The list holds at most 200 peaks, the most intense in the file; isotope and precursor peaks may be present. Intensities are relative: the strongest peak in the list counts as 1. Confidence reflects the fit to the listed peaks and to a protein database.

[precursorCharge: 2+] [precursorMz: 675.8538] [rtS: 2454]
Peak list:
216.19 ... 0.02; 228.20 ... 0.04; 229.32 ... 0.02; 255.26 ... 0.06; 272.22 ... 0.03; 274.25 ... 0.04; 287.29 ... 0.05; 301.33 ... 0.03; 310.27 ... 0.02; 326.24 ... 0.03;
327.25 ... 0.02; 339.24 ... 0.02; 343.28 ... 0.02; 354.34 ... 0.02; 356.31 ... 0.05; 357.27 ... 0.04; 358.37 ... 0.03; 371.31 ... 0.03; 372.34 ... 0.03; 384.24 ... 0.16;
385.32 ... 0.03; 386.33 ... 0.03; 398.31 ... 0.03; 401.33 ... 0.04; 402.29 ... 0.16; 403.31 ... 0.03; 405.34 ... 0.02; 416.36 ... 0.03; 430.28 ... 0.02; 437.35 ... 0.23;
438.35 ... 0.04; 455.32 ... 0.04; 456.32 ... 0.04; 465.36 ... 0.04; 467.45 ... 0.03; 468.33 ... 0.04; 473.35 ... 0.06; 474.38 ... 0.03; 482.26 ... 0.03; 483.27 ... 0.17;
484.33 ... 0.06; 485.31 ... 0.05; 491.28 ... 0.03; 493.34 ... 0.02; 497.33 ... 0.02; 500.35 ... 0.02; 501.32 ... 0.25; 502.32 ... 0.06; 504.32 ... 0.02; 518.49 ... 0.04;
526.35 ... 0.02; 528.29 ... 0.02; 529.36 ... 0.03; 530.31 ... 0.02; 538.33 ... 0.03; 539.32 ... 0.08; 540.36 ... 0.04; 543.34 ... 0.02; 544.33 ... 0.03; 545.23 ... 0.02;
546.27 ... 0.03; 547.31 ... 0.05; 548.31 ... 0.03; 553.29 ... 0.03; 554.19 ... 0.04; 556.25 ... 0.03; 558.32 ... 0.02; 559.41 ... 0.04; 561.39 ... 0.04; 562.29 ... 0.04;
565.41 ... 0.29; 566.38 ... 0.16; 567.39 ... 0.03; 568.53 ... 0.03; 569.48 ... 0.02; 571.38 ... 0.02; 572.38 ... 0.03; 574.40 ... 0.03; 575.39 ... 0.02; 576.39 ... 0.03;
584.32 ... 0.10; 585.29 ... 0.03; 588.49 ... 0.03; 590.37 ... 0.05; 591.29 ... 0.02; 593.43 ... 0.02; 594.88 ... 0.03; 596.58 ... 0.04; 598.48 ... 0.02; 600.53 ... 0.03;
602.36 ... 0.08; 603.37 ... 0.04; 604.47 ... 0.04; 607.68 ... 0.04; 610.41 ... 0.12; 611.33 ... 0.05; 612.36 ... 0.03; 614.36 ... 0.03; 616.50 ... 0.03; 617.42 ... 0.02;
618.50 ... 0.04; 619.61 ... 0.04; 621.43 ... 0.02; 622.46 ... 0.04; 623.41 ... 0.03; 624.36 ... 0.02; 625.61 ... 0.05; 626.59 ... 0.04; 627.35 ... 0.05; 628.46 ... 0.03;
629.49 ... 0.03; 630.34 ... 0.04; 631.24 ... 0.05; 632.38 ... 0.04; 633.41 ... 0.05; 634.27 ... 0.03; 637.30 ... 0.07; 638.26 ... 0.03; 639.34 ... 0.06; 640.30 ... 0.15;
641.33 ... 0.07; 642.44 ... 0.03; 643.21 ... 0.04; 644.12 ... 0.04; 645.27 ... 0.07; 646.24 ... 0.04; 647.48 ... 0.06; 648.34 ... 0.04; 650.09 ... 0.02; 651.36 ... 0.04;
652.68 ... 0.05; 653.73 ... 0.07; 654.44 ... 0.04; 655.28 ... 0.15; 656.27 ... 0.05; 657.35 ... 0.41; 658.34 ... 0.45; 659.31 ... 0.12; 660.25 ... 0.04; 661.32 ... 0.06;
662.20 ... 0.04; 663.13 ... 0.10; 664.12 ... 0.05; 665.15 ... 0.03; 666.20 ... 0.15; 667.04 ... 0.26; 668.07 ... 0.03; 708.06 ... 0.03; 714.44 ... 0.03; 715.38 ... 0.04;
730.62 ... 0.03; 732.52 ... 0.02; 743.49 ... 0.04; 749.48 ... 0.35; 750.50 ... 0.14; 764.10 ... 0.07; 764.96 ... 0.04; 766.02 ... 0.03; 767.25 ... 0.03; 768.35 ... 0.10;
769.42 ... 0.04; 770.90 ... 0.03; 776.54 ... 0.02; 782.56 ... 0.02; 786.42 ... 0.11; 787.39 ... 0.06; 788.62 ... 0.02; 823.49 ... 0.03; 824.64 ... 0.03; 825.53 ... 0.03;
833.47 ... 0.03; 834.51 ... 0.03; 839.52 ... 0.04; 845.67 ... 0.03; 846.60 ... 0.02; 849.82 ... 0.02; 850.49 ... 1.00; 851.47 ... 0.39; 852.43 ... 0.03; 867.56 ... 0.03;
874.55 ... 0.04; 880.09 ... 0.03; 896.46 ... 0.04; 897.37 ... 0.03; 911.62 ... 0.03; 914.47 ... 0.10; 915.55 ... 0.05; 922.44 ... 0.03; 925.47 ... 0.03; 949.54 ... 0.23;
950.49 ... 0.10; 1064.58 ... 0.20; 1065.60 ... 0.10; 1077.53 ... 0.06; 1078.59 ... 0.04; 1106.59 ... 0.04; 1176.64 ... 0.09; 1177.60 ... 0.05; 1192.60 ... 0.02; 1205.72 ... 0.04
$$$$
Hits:
1. TGGADVTALQYVR (very strong)
PTMs: none
Monoisotopic mass: 1349.6939 Da
Error: -0.7 ppm
Intensity explained: 44%
Bonds covered: 9 of 12
Protein match: Uncharacterized protein (CHLRE_12g521350v5, A8J5W3)
Position in protein: 465-477
Protein's organism: Chlamydomonas reinhardtii
Precursor neutral mass: 1349.693 Da
Residues whose order the peaks leave open: T1-G3, A8-L9
Fragment ions:
- 216.19: b3+
- 274.25: y2+
- 384.24: b5-H2O+
- 385.32: b5-H2O+ iso1
- 402.29: b5+
- 403.31: b5+ iso1
- 437.35: y3+
- 438.35: y3+ iso1
- 483.27: b6-H2O+
- 484.33: b6-H2O+ iso1
- 501.32: b6+
- 502.32: b6+ iso1
- 565.41: y4+
- 584.32: b7-H2O+
- 585.29: b7-H2O+ iso1
- 602.36: b7+
- 603.37: b7+ iso1
- 655.28: b8-H2O+
- 656.27: b8-H2O+ iso1
- 667.04: precursor-H2O++
- 749.48: y6+
- 750.50: y6+ iso1
- 768.35: b9-H2O+
- 769.42: b9-H2O+ iso1
- 786.42: b9+
- 787.39: b9+ iso1
- 850.49: y7+
- 851.47: y7+ iso1
- 896.46: b10-H2O+
- 914.47: b10+
- 915.55: b10+ iso1
- 949.54: y8+
- 950.49: y8+ iso1
- 1064.58: y9+
- 1065.60: y9+ iso1
- 1077.53: b11+
- 1078.59: b11+ iso1
- 1176.64: b12+
- 1177.60: b12+ iso1

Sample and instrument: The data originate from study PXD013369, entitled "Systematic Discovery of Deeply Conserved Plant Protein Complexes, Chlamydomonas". Material from Chlamydomonas reinhardtii was analysed. The sample: run type: fraction series; material: whole cells; fraction: 50. Enzymatic digestion was performed using trypsin. Fragmentation used: CID. Expect fragment mass errors of up to 0.5 m/z.